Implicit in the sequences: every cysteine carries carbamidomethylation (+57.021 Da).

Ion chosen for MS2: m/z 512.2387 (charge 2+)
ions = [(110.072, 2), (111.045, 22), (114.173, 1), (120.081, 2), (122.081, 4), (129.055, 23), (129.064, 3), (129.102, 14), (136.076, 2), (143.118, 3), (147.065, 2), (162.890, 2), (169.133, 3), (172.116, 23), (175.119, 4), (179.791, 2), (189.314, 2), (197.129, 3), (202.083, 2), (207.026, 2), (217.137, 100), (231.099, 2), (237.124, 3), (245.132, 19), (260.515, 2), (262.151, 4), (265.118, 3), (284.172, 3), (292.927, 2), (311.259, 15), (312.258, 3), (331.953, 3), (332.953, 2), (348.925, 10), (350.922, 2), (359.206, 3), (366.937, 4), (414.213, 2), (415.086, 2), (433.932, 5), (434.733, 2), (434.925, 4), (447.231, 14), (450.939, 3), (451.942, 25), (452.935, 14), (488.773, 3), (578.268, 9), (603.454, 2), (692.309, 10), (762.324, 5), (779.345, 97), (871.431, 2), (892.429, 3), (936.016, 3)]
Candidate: MISNMNASR (prob. 0.99)
Theoretical neutral mass: 1022.4637 Da
Precursor error: -0.9 ppm
Intensity explained: 53%
Bond coverage: 7 of 8
Measured neutral mass: 1022.463 Da
Peak labels:
175.119 y1
202.083 SN internal
217.137 a2
245.132 b2
262.151 y2
447.231 y4
578.268 y5
692.309 y6
762.324 b7
779.345 y7
892.429 y8

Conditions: Species sampled: Homo sapiens. Fragmentation by HCD.